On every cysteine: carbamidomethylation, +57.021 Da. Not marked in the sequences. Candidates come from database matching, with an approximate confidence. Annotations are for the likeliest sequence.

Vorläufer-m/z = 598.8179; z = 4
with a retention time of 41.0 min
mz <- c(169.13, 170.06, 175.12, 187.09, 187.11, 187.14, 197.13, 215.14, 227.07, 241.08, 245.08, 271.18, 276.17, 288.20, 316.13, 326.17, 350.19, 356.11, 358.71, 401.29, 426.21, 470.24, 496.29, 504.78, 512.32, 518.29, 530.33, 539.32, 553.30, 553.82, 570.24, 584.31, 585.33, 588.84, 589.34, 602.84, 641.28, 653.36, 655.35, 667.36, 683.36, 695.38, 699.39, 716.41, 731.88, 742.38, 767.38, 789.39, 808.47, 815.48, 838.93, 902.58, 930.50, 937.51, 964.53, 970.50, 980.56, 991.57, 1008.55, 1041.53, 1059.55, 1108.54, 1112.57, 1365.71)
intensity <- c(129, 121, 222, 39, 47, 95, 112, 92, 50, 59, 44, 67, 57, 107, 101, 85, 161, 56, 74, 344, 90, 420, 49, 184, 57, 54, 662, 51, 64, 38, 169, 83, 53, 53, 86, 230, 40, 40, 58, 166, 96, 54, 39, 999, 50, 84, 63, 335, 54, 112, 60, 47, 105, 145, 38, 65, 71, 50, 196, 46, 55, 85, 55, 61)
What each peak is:
| m/z | ion |
|---|---|
| 175.12 | y1 +R |
| 288.20 | y2 +L |
| 401.29 | y3 +I |
| 530.33 | y4 +E |
| 716.41 | y5 +W |
| 358.71 | y5++ |
| 815.48 | y6 +V |
| 930.50 | y7 +D |
| 1059.55 | y8 +E |
| 470.24 | b4 |
| 695.38 | b6 +PK |
| 808.47 | b7 +L |
| 937.51 | b8 +E |
| 1008.55 | b9 +A |
| 504.78 | b9++ |
| 553.30 | b10++ +P |
| 602.84 | b11++ +V |
| 667.36 | b12++ +E |
| 731.88 | b13++ +E |
| 789.39 | b14++ +D |
| 838.93 | b15++ +V |
| 271.18 | y2-NH3 |
| 512.32 | y4-H2O |
| 699.39 | y5-NH3 |
| 350.19 | y5-NH3++ |
| 1041.53 | y8-H2O |
| 980.56 | a9 |
| 169.13 | int PV-CO |
| 197.13 | int PV |
| 227.07 | int ED-H2O |
| 245.08 | int ED |
| 316.13 | int WE |
| 326.17 | int PVE |
| 539.32 | int PKLEA |
| 570.24 | int PVEED |
Candidate: TPRDPKLEAPVEEDVWEILR
Conf.: confident, 99%
Modified residues: none; Calculated monoisotopic mass: 2391.2434 Da; Precursor error: -0.4 ppm; Intensity explained: 76%; Residues the ladder does not order: T1-D4, P5-K6

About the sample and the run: Taxonomy: Sus scrofa domesticus. Sample conditions: material: decellularized heart extracellular matrix hydrogel. Digestion protease: trypsin. Fragmentation by HCD; spectra measured on Q Exactive HF.